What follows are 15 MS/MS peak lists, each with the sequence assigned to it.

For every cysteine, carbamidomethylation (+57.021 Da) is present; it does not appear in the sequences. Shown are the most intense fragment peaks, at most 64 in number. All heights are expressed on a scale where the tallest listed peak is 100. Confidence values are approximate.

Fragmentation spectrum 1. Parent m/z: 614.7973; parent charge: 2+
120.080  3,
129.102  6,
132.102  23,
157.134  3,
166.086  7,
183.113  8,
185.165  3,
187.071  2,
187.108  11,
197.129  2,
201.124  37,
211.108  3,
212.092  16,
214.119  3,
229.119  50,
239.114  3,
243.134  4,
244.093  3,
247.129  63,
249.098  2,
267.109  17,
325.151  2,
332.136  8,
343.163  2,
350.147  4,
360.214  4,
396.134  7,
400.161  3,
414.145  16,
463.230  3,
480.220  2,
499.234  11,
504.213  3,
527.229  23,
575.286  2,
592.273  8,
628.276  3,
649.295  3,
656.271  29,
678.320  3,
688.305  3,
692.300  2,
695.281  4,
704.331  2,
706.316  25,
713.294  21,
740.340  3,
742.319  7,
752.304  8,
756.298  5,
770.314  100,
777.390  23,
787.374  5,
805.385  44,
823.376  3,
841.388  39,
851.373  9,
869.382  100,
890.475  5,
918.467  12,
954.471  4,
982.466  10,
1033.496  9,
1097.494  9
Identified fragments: 770.314 -> b7, 869.382 -> b8, 247.129 -> y2, 229.119 -> y2-H2O, 805.385 -> b8-CH4SO, 841.388 -> a8, 656.271 -> b5, 706.316 -> b7-CH4SO, 132.102 -> y1, 527.229 -> b4, 713.294 -> b6, 267.109 -> b2, 414.145 -> b3, 918.467 -> b9-CH4SO, 499.234 -> a4, 982.466 -> b9, 851.373 -> b8-H2O, 1033.496 -> b10-CH4SO, 1097.494 -> b10, 592.273 -> b5-CH4SO, 752.304 -> b7-H2O, 396.134 -> b3-H2O, 742.319 -> a7, 954.471 -> a9, 243.134 -> int IE, 350.147 -> b3-CH4SO, 360.214 -> y3, 695.281 -> b6-H2O, 214.119 -> int GGV, 239.114 -> a2, 244.093 -> int EGG, 649.295 -> b6-CH4SO, 463.230 -> b4-CH4SO, 628.276 -> a5, 249.098 -> b2-H2O, 343.163 -> int EGGV, 187.071 -> int EG
What it could be:
1. HEM(ox)IEGGVIDL (0.99)

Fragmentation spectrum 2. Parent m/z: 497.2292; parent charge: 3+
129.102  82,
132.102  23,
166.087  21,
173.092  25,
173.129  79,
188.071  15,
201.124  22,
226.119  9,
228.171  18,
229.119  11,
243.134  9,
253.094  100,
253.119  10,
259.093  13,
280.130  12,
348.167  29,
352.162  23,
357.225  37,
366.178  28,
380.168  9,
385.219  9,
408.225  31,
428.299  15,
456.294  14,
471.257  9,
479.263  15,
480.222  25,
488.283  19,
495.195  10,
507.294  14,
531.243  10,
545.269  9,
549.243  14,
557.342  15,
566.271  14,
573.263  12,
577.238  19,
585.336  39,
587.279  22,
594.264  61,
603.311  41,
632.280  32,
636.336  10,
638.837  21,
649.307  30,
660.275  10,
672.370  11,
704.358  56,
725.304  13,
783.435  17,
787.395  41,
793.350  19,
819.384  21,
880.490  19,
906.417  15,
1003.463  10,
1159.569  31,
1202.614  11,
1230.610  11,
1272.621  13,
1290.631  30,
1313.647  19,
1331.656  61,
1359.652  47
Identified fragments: 594.264 -> b5, 408.225 -> y3, 480.222 -> b4, 352.162 -> b3, 166.087 -> y1, 577.238 -> b5-NH3, 566.271 -> a5, 507.294 -> y4, 725.304 -> b6, 280.130 -> y2, 636.336 -> y5
What it could be:
1. VDHQNMEEVKNF (0.90)

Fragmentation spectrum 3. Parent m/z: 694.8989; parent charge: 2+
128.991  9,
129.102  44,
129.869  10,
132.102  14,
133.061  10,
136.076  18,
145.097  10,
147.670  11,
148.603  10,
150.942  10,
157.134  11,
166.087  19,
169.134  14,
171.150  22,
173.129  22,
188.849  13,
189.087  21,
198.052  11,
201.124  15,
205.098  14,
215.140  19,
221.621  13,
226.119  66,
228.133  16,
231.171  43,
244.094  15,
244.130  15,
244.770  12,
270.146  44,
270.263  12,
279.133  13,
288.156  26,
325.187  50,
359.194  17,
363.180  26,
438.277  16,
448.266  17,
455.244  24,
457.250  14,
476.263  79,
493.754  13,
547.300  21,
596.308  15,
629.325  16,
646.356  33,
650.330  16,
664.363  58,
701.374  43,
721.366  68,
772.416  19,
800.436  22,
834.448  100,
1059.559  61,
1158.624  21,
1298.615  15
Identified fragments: 834.448 -> b9, 476.263 -> int PGHAI, 721.366 -> b8, 226.119 -> int APG, 1059.559 -> b11, 325.187 -> int PQV, 270.146 -> b3-H2O, 231.171 -> y2, 363.180 -> int APGH, 288.156 -> b3, 1158.624 -> b12, 189.087 -> b2, 359.194 -> b4, 650.330 -> b7, 457.250 -> b10-H2O++, 132.102 -> y1
What it could be:
1. STVAPGHAIPQVVL (0.99)

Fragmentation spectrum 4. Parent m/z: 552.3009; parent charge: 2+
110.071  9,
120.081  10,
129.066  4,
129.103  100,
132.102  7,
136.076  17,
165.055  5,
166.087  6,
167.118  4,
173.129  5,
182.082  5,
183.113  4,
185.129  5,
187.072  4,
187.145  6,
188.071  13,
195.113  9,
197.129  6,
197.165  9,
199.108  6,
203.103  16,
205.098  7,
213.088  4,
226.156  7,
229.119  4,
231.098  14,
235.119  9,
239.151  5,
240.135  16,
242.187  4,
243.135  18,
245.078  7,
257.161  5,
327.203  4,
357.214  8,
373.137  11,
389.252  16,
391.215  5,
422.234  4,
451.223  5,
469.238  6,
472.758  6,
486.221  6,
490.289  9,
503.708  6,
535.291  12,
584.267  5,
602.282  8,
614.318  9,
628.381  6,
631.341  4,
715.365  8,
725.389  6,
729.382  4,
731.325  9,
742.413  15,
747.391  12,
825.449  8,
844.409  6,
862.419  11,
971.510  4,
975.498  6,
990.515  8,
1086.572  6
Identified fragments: 240.135 -> b2-NH3, 715.365 -> b6, 132.102 -> y1, 975.498 -> y8, 844.409 -> b7, 257.161 -> b2, 239.151 -> b2-H2O
What it could be:
1. KQTIEDEKL (0.90)
Looks chimeric with: KLDEQKTEL [z=2] - 242.187 -> b2, 357.214 -> b3, 490.289 -> y4, 614.318 -> b5, 742.413 -> b6, 747.391 -> y6, 862.419 -> y7

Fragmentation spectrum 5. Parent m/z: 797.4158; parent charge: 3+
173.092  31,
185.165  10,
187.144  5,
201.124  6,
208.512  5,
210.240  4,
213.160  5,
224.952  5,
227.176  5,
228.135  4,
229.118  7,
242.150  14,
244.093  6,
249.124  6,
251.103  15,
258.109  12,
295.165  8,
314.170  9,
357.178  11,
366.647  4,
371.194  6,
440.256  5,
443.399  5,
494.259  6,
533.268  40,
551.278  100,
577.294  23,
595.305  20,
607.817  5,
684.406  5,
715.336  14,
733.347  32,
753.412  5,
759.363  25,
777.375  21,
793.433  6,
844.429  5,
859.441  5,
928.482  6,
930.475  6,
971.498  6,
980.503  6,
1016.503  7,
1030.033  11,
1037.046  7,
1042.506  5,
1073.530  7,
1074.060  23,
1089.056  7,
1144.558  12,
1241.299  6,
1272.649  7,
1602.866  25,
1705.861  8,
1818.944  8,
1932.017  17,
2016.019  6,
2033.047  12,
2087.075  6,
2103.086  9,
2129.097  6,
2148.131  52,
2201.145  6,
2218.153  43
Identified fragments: 2218.153 -> y21, 173.092 -> b2, 1602.866 -> y14, 1074.060 -> y20++, 595.305 -> y10++, 1932.017 -> y17, 242.150 -> y2-H2O, 2033.047 -> y18, 1818.944 -> y16, 1016.503 -> b20++, 1037.046 -> y19-NH3++, 2201.145 -> y21-NH3, 930.475 -> b18-H2O++, 2129.097 -> y20-H2O, 2016.019 -> y18-NH3, 793.433 -> b16++, 859.441 -> y15++
What it could be:
1. TAAGGTLTDISGRDIRYEPGVQL (0.90)

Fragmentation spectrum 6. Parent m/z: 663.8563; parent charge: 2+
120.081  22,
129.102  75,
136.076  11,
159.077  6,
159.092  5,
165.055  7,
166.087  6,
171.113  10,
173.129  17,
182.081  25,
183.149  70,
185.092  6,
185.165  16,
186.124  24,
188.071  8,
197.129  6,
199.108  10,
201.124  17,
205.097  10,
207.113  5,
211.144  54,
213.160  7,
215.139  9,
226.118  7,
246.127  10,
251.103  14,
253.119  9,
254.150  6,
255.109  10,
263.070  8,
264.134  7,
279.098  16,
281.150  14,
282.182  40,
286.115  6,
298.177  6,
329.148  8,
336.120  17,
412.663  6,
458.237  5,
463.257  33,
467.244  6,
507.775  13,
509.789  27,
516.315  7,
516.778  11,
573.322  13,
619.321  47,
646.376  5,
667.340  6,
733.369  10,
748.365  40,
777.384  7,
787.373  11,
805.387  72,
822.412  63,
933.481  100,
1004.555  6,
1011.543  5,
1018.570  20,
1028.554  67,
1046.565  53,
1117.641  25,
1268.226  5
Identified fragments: 933.481 -> b8, 805.387 -> b7, 1028.554 -> b9-H2O, 1046.565 -> b9, 619.321 -> b5, 748.365 -> b6, 182.081 -> y1, 186.124 -> int GK, 120.081 -> imm F, 1018.570 -> a9, 173.129 -> a2, 201.124 -> b2, 185.165 -> int IV-CO, 281.150 -> y2, 573.322 -> b10++, 136.076 -> imm Y, 787.373 -> b7-H2O, 213.160 -> int IV, 467.244 -> b8++, 458.237 -> b8-H2O++
What it could be:
1. SIRFDEGKIVY (0.99)

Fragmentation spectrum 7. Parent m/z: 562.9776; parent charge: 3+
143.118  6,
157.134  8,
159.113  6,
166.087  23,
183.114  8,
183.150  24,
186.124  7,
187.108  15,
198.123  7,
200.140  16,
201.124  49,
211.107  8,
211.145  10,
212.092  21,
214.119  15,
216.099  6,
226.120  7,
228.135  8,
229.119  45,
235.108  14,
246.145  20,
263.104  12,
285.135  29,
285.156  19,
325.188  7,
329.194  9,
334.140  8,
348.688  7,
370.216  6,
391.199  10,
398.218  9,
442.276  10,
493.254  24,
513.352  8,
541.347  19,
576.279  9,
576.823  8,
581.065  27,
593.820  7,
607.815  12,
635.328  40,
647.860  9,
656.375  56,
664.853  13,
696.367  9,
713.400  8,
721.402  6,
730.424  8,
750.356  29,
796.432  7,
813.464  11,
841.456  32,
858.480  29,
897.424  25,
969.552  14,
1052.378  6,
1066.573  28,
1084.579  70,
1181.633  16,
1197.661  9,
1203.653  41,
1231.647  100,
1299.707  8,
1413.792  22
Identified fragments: 1231.647 -> b11, 1084.579 -> b10, 656.375 -> b6, 229.119 -> y2-NH3, 1203.653 -> a11, 841.456 -> b8, 1066.573 -> b10-H2O, 246.145 -> y2, 541.347 -> b5, 969.552 -> b9, 664.853 -> b12++, 607.815 -> b11-NH3++, 813.464 -> a8, 442.276 -> b4, 391.199 -> int KDF, 329.194 -> b3, 696.367 -> b7-NH3, 228.135 -> y2-H2O, 513.352 -> a5, 713.400 -> b7, 348.688 -> b7-NH3++, 325.188 -> int PIN, 721.402 -> b13++
What it could be:
1. TARIVDGQKDFPINL (0.99)

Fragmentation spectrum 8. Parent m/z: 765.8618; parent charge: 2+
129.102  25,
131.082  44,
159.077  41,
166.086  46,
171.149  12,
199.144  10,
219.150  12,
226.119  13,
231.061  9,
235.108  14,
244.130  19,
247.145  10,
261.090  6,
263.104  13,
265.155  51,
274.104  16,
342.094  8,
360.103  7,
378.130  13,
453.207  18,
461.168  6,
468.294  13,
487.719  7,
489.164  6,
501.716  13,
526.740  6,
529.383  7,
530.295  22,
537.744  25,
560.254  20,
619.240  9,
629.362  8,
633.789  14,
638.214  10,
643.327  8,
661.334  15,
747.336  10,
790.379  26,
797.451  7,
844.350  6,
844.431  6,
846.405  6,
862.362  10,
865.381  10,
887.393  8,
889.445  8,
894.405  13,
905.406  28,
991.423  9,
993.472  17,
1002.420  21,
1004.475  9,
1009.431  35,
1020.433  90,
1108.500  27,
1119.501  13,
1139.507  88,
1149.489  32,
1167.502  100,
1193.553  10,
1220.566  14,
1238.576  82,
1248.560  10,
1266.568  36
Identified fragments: 1167.502 -> b10, 1020.433 -> b9, 1139.507 -> a10, 1238.576 -> a11, 265.155 -> y2, 166.086 -> y1, 131.082 -> a2, 159.077 -> b2, 1266.568 -> b11, 1149.489 -> b10-H2O, 905.406 -> b8, 790.379 -> b7, 530.295 -> b5, 1002.420 -> b9-H2O, 244.130 -> int DK, 453.207 -> b8++, 274.104 -> b3, 661.334 -> b6, 235.108 -> int DF-CO, 633.789 -> b11++, 263.104 -> int DF, 378.130 -> int DDF, 501.716 -> b9-H2O++, 171.149 -> int VV-CO, 1248.560 -> b11-H2O, 247.145 -> y2-H2O, 199.144 -> int VV, 231.061 -> int DD, 643.327 -> b6-H2O, 887.393 -> b8-H2O, 342.094 -> int EDD-H2O, 360.103 -> int EDD, 261.090 -> int ME
What it could be:
1. SADKKMEDDFVVF (0.99)

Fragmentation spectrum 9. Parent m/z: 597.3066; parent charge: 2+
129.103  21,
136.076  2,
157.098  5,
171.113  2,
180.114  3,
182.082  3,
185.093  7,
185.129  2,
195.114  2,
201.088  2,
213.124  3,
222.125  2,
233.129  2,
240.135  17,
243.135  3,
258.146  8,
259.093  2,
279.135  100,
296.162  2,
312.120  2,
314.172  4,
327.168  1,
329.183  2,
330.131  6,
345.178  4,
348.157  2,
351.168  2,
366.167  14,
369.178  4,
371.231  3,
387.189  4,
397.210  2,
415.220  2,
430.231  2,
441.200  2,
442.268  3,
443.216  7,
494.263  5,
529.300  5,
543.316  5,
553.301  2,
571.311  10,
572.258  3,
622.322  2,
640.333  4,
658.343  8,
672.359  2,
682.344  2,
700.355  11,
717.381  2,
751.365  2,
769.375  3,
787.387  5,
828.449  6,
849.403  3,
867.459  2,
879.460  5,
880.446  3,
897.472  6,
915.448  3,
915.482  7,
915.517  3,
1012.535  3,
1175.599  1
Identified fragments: 279.135 -> y2, 240.135 -> b2-H2O, 366.167 -> y3, 700.355 -> b6, 571.311 -> b5, 258.146 -> b2, 915.482 -> b8, 185.093 -> int SP, 443.216 -> int EEAL, 828.449 -> b7, 330.131 -> int EEA, 897.472 -> b8-H2O, 494.263 -> y4, 543.316 -> a5, 157.098 -> int SP-CO, 314.172 -> int EAL, 387.189 -> b3, 369.178 -> b3-H2O, 345.178 -> int EKS, 371.231 -> int LEK, 1012.535 -> b9, 182.082 -> y1, 243.135 -> int LE, 442.268 -> int ALEK, 312.120 -> int EEA-H2O, 682.344 -> b6-H2O, 672.359 -> a6, 441.200 -> b4-NH3, 348.157 -> y3-H2O, 201.088 -> int EA, 296.162 -> int EAL-H2O, 553.301 -> b5-H2O, 136.076 -> imm Y, 185.129 -> int AL, 259.093 -> int EE, 327.168 -> int EKS-H2O
What it could be:
1. KEEALEKSPY (0.99)

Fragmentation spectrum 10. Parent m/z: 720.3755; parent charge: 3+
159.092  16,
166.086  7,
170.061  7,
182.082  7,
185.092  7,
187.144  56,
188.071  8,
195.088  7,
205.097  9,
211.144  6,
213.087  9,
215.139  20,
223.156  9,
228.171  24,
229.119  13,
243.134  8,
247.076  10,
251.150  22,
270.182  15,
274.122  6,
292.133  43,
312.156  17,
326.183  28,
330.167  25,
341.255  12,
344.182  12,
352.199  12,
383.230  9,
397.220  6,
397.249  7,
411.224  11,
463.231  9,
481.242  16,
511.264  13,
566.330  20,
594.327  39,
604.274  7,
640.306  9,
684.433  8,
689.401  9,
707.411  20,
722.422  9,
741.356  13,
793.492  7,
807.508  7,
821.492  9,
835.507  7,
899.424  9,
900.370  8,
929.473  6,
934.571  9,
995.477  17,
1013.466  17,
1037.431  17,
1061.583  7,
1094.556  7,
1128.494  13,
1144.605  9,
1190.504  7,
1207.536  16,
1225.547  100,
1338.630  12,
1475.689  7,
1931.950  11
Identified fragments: 1225.547 -> y12, 326.183 -> y3, 228.171 -> b2, 1013.466 -> y10, 1207.536 -> y12-H2O, 481.242 -> int ETIH, 511.264 -> y5, 741.356 -> y7, 1128.494 -> y11, 344.182 -> int IET, 1338.630 -> y13, 341.255 -> b3, 352.199 -> int TIH, 1931.950 -> y18, 899.424 -> y9, 934.571 -> b8, 821.492 -> b7, 640.306 -> y6, 463.231 -> int HLPD, 684.433 -> b6, 1475.689 -> y14, 793.492 -> a7, 604.274 -> y12-H2O++, 397.220 -> y4, 211.144 -> b2-NH3
What it could be:
1. VKIETIHLPDNGTTENAHGL (0.99)

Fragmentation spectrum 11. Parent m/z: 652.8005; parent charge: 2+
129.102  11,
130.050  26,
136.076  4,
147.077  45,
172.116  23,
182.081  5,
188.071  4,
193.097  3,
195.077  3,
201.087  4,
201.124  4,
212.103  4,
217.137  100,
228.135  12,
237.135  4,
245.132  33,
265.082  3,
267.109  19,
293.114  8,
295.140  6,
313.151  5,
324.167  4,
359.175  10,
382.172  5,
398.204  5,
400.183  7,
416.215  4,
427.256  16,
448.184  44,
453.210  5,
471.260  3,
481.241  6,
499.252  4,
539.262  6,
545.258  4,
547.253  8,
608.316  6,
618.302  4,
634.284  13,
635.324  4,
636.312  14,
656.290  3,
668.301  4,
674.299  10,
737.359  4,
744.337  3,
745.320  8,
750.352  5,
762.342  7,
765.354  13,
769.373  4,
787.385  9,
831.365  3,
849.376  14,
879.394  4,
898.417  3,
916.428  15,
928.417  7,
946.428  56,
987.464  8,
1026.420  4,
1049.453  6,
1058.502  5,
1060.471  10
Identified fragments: 217.137 -> a2, 946.428 -> y8, 448.184 -> y3, 245.132 -> b2, 267.109 -> int HE, 849.376 -> y7, 636.312 -> int PSQSVH, 634.284 -> y5, 228.135 -> int LN, 1060.471 -> y9, 359.175 -> b3, 293.114 -> y2-H2O, 547.253 -> y4, 745.320 -> y6-NH3, 762.342 -> y6, 928.417 -> y8-H2O, 400.183 -> int PSQS, 295.140 -> int PSQ-H2O, 313.151 -> int PSQ, 453.210 -> int SVHE, 182.081 -> y1, 237.135 -> int VH, 136.076 -> imm Y, 324.167 -> int SVH, 499.252 -> int PSQSV, 212.103 -> int NP, 744.337 -> y6-H2O, 831.365 -> y7-H2O
What it could be:
1. MLNPSQSVHEY (0.99)

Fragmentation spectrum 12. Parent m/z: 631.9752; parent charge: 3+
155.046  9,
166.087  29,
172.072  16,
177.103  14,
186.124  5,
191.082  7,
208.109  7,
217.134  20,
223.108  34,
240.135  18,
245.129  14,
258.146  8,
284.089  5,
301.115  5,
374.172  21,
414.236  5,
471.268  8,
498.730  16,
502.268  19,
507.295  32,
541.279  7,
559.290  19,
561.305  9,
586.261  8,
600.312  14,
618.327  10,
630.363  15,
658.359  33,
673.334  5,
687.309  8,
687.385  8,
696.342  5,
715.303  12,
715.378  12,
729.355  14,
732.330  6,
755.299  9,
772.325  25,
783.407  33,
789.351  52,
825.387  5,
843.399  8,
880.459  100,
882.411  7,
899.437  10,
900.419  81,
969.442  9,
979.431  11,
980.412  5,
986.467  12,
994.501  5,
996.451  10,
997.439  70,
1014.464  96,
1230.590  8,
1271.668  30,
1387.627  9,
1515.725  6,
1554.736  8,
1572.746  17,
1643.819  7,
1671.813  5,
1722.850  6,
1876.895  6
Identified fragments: 880.459 -> y8, 1014.464 -> b9, 900.419 -> b8, 997.439 -> b9-NH3, 223.108 -> y2, 783.407 -> y7, 658.359 -> int PFEKGV, 507.295 -> y5, 166.087 -> y1, 772.325 -> b7, 374.172 -> int PFE, 217.134 -> int PF-CO, 559.290 -> int PFEKG, 502.268 -> int PFEK, 240.135 -> int EK-H2O, 1572.746 -> b14, 172.072 -> b2, 498.730 -> b9-H2O++, 245.129 -> int PF, 986.467 -> a9, 715.303 -> b6, 618.327 -> y6-H2O, 996.451 -> b9-H2O, 1387.627 -> b12, 755.299 -> b7-NH3, 155.046 -> b2-NH3, 586.261 -> b5, 1554.736 -> b14-H2O, 471.268 -> int REGK, 258.146 -> int EK, 687.309 -> a6, 1643.819 -> a15, 882.411 -> b8-H2O, 1722.850 -> y15, 1515.725 -> b13, 1671.813 -> b15, 284.089 -> b3-NH3, 186.124 -> int GK, 994.501 -> y9, 301.115 -> b3, 414.236 -> int EKGV
What it could be:
1. GNEEREGKNPFEKGVGF (0.99)

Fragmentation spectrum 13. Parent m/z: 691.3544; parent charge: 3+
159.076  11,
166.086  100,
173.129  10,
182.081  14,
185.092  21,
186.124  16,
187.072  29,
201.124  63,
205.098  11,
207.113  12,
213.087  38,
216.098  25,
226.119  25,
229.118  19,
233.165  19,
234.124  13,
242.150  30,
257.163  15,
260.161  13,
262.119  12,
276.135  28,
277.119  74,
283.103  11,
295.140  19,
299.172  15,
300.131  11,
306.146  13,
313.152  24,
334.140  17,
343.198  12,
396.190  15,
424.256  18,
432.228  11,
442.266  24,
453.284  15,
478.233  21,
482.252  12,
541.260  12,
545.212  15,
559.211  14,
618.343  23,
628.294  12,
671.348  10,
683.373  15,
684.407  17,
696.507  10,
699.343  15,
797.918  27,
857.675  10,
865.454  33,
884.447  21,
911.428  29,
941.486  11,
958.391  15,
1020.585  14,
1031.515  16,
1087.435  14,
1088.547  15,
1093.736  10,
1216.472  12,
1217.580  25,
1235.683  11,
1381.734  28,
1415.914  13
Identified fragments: 166.086 -> y1, 277.119 -> y2-NH3, 276.135 -> y2-H2O, 797.918 -> b15++, 313.152 -> int PSQ, 442.266 -> b4, 618.343 -> b12++, 478.233 -> y4, 295.140 -> int PSQ-H2O, 424.256 -> b4-H2O, 684.407 -> b6, 683.373 -> b13-NH3++, 1020.585 -> b10, 343.198 -> b3, 1235.683 -> b12
What it could be:
1. VDKVNKPPAATNFPDPSQF (0.90)

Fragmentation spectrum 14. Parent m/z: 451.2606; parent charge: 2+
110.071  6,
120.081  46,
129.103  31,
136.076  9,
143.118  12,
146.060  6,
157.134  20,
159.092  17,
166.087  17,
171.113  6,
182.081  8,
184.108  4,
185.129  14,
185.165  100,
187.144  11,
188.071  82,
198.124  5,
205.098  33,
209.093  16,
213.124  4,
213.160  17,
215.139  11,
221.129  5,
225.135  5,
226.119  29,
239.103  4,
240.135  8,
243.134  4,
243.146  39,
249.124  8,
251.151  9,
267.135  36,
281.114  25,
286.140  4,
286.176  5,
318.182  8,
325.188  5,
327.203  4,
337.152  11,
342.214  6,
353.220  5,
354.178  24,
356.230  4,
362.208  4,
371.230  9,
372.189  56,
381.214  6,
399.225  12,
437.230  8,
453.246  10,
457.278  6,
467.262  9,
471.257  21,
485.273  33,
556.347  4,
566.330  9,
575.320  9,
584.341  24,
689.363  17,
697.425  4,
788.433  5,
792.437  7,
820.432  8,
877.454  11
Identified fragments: 185.165 -> a2, 372.189 -> int NKE, 205.098 -> y1, 485.273 -> int NKEL, 354.178 -> int NKE-H2O, 584.341 -> b5, 471.257 -> int VNKE, 159.092 -> imm W, 689.363 -> y5, 213.160 -> b2, 371.230 -> int KEL, 566.330 -> b5-H2O, 575.320 -> y4, 318.182 -> y2, 342.214 -> int VNK, 353.220 -> int KEL-H2O, 788.433 -> y6, 697.425 -> b6, 556.347 -> a5, 327.203 -> b3
What it could be:
1. LVNKELW (0.99)

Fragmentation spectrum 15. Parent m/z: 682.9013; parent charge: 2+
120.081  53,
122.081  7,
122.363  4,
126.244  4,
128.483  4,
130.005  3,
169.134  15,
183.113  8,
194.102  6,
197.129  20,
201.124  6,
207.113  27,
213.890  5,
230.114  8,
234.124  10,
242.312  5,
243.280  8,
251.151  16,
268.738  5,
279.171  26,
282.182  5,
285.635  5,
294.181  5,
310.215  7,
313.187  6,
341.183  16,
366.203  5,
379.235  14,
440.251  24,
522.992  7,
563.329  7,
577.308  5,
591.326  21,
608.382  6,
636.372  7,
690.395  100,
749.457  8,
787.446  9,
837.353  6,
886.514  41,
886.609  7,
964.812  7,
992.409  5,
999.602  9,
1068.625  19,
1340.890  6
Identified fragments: 690.395 -> b7, 120.081 -> imm F, 886.514 -> b9, 279.171 -> y2, 440.251 -> int PSGVV, 591.326 -> b6, 197.129 -> int VP, 1068.625 -> b11-H2O, 341.183 -> int PSGV, 251.151 -> b2, 169.134 -> int VP-CO, 999.602 -> b10, 787.446 -> b8, 183.113 -> int LS-H2O, 310.215 -> int PVL, 563.329 -> a6, 201.124 -> int LS, 366.203 -> y3
What it could be:
1. IHPSGVVPVLSFL (0.99)

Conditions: Sample from Caenorhabditis elegans. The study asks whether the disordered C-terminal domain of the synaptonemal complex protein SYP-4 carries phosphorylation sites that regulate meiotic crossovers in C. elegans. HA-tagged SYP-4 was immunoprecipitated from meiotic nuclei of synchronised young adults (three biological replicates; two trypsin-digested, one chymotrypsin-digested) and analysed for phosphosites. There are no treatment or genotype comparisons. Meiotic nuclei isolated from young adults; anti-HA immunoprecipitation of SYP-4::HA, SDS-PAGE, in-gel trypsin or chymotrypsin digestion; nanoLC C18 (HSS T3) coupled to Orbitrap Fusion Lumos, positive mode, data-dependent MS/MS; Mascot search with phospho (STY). The protease used was chymotrypsin.